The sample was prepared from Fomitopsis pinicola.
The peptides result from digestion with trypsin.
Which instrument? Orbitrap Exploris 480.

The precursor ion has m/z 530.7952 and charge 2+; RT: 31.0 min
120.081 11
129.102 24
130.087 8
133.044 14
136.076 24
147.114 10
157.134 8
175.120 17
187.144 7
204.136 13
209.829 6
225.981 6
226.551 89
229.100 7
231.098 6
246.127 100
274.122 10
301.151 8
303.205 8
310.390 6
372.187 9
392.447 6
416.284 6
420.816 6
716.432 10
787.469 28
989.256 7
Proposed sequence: C[Carbamidomethyl]IATAQIVGK
Match probability: 0.99
Next best: none
Modifications: carbamidomethylation on C1
Error: +1.1 ppm
Neutral mass: 1059.576 Da
Peak identities: 246.127 = a2 | 787.469 = y8 | 129.102 = y1-H2O | 133.044 = a1 | 204.136 = y2 | 147.114 = y1 | 274.122 = b2 | 716.432 = y7 | 372.187 = internal-ATAQ | 130.087 = y1-NH3 | 303.205 = y3 | 301.151 = internal-TAQ | 416.284 = y4